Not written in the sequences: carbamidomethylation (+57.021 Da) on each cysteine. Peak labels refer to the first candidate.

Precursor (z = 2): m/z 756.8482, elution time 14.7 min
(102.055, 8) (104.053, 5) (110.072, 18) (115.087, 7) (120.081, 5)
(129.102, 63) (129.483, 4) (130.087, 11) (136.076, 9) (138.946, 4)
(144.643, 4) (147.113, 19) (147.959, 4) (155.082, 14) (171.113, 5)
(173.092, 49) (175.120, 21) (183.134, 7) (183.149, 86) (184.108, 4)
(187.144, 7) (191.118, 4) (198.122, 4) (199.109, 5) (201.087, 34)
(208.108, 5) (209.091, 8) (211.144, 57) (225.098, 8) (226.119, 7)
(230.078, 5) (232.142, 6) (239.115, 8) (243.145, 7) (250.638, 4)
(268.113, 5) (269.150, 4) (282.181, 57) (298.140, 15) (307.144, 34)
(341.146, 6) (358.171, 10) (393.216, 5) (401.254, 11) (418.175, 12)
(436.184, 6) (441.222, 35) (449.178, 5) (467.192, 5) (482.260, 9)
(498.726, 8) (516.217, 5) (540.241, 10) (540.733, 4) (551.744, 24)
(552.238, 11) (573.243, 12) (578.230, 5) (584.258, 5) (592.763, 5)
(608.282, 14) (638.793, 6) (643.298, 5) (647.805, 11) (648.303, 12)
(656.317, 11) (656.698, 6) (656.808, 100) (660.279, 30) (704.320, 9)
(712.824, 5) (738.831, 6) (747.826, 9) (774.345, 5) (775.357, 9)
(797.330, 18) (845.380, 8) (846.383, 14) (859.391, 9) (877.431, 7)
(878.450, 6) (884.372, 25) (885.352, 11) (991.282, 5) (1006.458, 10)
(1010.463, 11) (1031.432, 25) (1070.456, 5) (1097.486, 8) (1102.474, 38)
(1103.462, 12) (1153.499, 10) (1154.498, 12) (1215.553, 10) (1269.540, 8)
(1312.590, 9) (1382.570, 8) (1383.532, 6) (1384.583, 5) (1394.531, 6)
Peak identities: 147.113 y1 +K; 307.144 y2 +C; 436.184 y3 +E; 573.243 y4 +H; 660.279 y5 +S; 797.330 y6 +H; 884.372 y7 +S; 1031.432 y8 +F; 516.217 y8++; 1102.474 y9 +A; 551.744 y9++; 1215.553 y10 +L; 608.282 y10++; 1312.590 y11 +P; 656.808 y11++; 201.087 b2 +AE; 298.140 b3 +P; 482.260 b5 +LA; 129.102 y1-H2O; 130.087 y1-NH3; 418.175 y3-H2O; 647.805 y11-H2O++; 648.303 y11-NH3++; 712.824 y12-NH3++; 393.216 b4-H2O; 173.092 a2; 183.149 int PL-CO; 211.144 int PL; 225.098 int SH; 282.181 int PLA; 102.055 immonium E; 110.072 immonium H; 120.081 immonium F
Top hit: AEPLAFSHSHECK [0.99]
Elemental formula: C65H97N19O21S | Precursor mass error: -0.6 ppm | Explained intensity: 62% | Protein: Apolipoprotein B-100 (LOC106571178, A0A1S3M854) | Organism: Salmo salar | Observed mass: 1511.682 Da

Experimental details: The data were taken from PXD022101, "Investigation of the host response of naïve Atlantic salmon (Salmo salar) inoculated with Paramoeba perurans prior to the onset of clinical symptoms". The biological material was derived from Salmo salar. Serum diluted in Tris/SDS buffer, reduced with DTT, FASP clean-up, iodoacetamide alkylation, trypsin digestion, C18 StageTip desalting; 60 min C18 nanoLC gradient, Q Exactive data-dependent top-12 HCD, label-free. The sample: material: blood serum. Protease for the digest: trypsin. Spectra were recorded on Q Exactive using HCD fragmentation.